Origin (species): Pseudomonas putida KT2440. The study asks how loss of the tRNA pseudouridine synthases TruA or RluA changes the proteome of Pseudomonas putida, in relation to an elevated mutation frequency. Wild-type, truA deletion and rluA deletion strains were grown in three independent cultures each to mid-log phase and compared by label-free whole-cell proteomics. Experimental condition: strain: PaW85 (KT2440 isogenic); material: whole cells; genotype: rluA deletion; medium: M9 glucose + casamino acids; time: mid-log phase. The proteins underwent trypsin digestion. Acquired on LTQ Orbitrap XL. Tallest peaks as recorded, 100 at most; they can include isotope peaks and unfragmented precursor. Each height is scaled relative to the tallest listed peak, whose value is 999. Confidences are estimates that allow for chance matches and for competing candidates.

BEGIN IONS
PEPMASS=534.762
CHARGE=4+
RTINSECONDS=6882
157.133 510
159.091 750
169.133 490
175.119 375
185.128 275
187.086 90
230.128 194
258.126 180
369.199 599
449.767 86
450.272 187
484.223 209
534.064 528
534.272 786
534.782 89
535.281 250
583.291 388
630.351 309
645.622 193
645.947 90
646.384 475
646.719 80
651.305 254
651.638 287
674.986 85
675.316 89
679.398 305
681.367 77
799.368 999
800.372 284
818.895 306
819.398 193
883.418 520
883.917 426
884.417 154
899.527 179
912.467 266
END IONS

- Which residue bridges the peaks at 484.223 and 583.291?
  A residue mass of 99.068, that of valine (V), matches the observed gap of 99.068.

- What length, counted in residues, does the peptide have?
  It contains 18 residues.

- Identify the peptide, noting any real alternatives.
  IAWEC(cam)DHALKISEVDGHR
Reliability: 99%

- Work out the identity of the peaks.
  - y1, 175.119
- y3, 369.199
- y4, 484.223
- y5, 583.291
- y7, 799.368
- y12++, 681.367
- y14++, 818.895
- y15++, 883.418
- y16+++, 651.305
- y17+++, 674.986
- b2, 185.128
- a2, 157.133
- immonium W, 159.091
- y16+++ 13C, 651.638
- y17+++ 13C, 675.316
- y7 13C, 800.372
- y14++ 13C, 819.398
- y15++ 13C, 883.917
- y15++ 13C2, 884.417

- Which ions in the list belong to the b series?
  b2.

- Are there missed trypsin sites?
  Cleavage was missed after K10, for a total of 1.

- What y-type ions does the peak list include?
  y1, y3, y4, y5, y7, y12, y14, y15, y16 and y17.

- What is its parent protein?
  Flagellar brake protein YcgR (ycgR, Q88EQ6), residues 90 to 107.